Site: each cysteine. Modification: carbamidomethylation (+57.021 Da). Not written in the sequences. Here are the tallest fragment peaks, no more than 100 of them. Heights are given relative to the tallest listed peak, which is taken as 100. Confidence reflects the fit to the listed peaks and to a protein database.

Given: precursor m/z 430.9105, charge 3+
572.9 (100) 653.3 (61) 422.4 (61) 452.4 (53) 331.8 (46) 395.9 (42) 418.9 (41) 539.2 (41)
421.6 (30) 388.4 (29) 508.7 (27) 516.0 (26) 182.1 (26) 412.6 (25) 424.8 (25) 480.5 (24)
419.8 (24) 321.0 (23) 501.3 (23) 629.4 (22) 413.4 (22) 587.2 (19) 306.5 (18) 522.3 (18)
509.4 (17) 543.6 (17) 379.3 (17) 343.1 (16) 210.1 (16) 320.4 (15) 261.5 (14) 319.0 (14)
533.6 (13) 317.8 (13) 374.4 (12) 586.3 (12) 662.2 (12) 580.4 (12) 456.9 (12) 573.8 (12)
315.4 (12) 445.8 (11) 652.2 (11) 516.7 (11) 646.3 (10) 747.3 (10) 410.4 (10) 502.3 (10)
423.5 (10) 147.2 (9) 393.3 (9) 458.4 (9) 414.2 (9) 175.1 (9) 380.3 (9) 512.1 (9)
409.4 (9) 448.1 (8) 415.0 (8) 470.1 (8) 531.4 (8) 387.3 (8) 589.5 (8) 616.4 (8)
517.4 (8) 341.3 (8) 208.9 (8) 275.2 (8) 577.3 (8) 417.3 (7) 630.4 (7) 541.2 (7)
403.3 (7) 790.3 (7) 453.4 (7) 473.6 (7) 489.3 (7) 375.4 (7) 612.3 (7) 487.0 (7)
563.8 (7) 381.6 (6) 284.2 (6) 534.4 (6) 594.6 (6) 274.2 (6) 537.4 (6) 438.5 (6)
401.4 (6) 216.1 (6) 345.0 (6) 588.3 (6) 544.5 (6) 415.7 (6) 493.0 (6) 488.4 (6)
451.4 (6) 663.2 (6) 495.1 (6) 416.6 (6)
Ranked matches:
1) AHGIPGEQIIQK (almost certain, 99%)
PTMs: none
Chemical formula: C57H95N17O17
Theoretical neutral mass: 1289.7092 Da
Precursor error: +0.4 ppm
Matched intensity: 27%
Order not shown by the fragments: A1-H2, G3-I4, P5-E7
Annotated peaks: y1+ = 147.2; b2+ = 208.9; y2+ = 275.2; b7++ = 331.8; b4+ = 379.3; y3+ = 388.4; b8++ = 395.9; b9++ = 452.4; y8++ = 456.9; y4+ = 501.3; y4+ iso1 = 502.3; b11++ = 572.9; y5+ = 629.4; y5+ iso1 = 630.4; b7+ = 662.2; b7+ iso1 = 663.2; b8+ = 790.3

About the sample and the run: The biological material was derived from Magallana gigas. Sample conditions: material: gill mitochondria; extract: phosphoprotein-enriched mitochondrial proteins. Digestion was done with trypsin. Low-resolution MS/MS; allow 0.5 m/z on fragment masses.